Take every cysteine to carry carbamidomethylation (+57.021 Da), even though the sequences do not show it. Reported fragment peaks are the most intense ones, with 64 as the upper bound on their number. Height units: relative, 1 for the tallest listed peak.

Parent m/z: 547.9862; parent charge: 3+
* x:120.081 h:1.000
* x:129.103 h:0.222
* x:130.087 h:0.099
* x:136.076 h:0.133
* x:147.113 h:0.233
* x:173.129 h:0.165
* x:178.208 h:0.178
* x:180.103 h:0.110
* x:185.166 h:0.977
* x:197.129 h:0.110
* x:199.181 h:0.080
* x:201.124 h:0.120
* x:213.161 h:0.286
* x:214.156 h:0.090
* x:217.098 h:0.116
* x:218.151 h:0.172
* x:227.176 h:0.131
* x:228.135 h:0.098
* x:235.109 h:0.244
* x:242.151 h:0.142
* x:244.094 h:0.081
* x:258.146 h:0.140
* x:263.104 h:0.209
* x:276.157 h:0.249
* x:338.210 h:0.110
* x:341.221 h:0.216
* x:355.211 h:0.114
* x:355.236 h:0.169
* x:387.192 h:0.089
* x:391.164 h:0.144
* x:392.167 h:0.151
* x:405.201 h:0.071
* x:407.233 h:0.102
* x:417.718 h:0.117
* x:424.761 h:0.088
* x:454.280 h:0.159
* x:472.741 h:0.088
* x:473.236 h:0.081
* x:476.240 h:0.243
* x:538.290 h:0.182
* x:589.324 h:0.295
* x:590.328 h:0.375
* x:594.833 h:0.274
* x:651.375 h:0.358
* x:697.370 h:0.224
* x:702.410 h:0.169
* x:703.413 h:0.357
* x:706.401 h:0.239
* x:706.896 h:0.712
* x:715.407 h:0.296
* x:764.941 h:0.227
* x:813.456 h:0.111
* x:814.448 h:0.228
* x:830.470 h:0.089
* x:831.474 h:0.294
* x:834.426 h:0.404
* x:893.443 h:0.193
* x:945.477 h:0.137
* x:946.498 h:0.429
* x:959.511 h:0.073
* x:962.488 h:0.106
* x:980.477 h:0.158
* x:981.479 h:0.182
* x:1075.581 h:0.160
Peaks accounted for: 129.103 y1-18, 130.087 y1-17, 147.113 y1, 185.166 a2, 199.181 int. LL-28, 201.124 y2-17, 213.161 b2, 214.156 int. QL-28, 218.151 y2, 227.176 int. LL, 228.135 int. VQ, 242.151 int. QL, 244.094 int. GAD, 341.221 b3, 355.211 y3, 355.236 int. QLL, 417.718 y8^2, 454.280 y4, 472.741 y9-18^2, 473.236 y9-17^2, 538.290 y10^2, 651.375 y12^2, 697.370 y7, 706.401 y13-18^2, 706.896 y13-17^2, 715.407 y13^2, 764.941 y14^2, 834.426 y8, 962.488 y9, 1075.581 y10
Peptide call: IVQLLLQHGADVHAK
P(correct): 99%
PTMs: none | Molecular formula: C74H124N22O20 | Theoretical neutral mass: 1640.9362 Da | Bond coverage: 11 of 14 | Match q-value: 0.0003 | Order not shown by the fragments: G9-D11
Further peaks fit a co-eluting peptide: FDQLLAEEK (2+), giving 263.104 b2, 276.157 y2, 391.164 b3, 405.201 y3, 476.240 y4, 589.324 y5, 702.410 y6, 830.470 y7

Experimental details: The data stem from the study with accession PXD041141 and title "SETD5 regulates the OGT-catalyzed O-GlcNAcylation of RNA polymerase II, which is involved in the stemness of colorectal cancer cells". The origin of the sample is Homo sapiens. Anti-FLAG immunoprecipitation of SETD5, SDS-PAGE band excision, in-gel tryptic digestion; nanoLC C18 on an Orbitrap Fusion Lumos with HCD and oxonium-ion-triggered EThcD, data-dependent acquisition. Experimental condition: material: cells; genotype: overexpression of Flag-tagged SETD5 and OGT; treatment: Thiamet-G (OGA inhibitor); extract: anti-FLAG immunoprecipitation, SETD5 gel band in-gel tryptic digest. Proteins were digested with trypsin. Instrument used: Orbitrap Fusion Lumos. Fragmentation used: HCD.